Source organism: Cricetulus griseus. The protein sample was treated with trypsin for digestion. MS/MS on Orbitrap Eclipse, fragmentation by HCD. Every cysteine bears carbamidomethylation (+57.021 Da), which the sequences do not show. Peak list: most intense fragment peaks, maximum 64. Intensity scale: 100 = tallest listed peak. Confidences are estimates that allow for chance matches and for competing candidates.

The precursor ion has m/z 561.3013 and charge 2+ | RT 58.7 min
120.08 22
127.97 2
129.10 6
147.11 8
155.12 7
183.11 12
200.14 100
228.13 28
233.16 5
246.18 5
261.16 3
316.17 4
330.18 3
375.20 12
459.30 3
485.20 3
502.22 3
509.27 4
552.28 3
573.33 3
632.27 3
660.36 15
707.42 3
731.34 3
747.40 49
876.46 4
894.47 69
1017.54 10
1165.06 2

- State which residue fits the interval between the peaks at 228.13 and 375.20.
  That is a gap of 147.07, so it matches phenylalanine (F) (residue mass 147.07).

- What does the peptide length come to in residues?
  Length: 11 residues.

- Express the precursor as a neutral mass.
  1120.588 Da, where the mass equals 2 times (m/z − 1.00728).

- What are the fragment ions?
  147.11: y1 +K
246.18: y2 +V
459.30: y5 +GGV
573.33: y6 +N
660.36: y7 +S
747.40: y8 +S
894.47: y9 +F
228.13: b2 +NL
375.20: b3 +F
129.10: y1-H2O
876.46: y9-H2O
200.14: a2
233.16: LF-CO internal
261.16: LF internal
120.08: F immonium

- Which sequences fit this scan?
  NLFSSNGGVVK
Posterior probability: 0.99
Runners-up: none

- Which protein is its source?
  Polypyrimidine tract-binding protein 1 (LOC113838085, A0A8C2LBW3), residues 496 to 506 (other genes whose proteins hold it: 11).

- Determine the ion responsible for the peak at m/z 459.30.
  The ion observed at m/z 459.30 is y5. It represents the last 5 residues (GGVVK), charge 1+.

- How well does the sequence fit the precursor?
  The theoretical value, m/z 561.3011, yields a relative error of +0.3 ppm.